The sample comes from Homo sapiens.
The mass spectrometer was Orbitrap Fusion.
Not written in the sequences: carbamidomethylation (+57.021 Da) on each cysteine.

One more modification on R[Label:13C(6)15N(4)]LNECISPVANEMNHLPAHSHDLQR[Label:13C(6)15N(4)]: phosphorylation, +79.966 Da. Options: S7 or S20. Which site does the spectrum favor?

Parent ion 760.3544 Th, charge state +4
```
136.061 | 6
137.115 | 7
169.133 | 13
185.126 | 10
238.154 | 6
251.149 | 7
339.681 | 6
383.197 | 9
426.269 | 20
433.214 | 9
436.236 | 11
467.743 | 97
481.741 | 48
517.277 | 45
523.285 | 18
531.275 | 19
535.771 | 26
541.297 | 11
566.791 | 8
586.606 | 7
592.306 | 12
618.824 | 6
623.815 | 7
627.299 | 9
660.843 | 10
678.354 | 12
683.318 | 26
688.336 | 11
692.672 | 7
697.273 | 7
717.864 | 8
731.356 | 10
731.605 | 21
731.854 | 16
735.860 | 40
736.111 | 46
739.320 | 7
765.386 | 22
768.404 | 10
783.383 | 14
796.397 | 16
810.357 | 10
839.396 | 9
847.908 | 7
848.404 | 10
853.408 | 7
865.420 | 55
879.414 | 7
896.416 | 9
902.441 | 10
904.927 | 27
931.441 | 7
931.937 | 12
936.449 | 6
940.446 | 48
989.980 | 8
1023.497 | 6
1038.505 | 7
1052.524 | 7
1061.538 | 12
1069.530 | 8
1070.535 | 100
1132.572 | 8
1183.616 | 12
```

Site assignment: S7 (R[Label:13C(6)15N(4)]LNECIS[Phospho]PVANEMNHLPAHSHDLQR[Label:13C(6)15N(4)]). Ion evidence (y15++ at 904.927, y16++ at 940.446 and y9+ at 1070.535) fits S7, not S20.

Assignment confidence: secure, 99%
Fragment ions: {"y1+": 185.126, "y3+": 426.269, "y4+": 541.297, "y5+": 678.354, "y5++": 339.681, "y6+": 765.386, "y6++": 383.197, "y7+": 902.441, "y9+": 1070.535, "y9++": 535.771, "y10+": 1183.616, "y11++": 660.843, "y12++": 717.864, "y13++": 783.383, "y14++": 847.908, "y15++": 904.927, "y16++": 940.446, "y16+++": 627.299, "y17++": 989.980, "y18++": 1038.505, "y18+++": 692.672, "b4+": 523.285, "b5+": 683.318, "b6+": 796.397, "y9-H2O+": 1052.524, "y15-NH3++": 896.416, "y16-H2O++": 931.441, "y16-NH3++": 931.937, "b7-H3PO4+": 865.420, "b7-H3PO4++": 433.214, "b8-H3PO4++": 481.741, "b9-H3PO4+": 1061.538, "b9-H3PO4++": 531.275, "b10-H3PO4+": 1132.572, "b10-H3PO4++": 566.791, "b11-H3PO4++": 623.815, "b12-H3PO4++": 688.336, "b15-H3PO4++": 879.414, "a6+": 768.404, "precursor-H3PO4++++": 735.860, "internal HL": 251.149, "precursor-H3PO4++++ 13C": 736.111, "y14++ 13C": 848.404}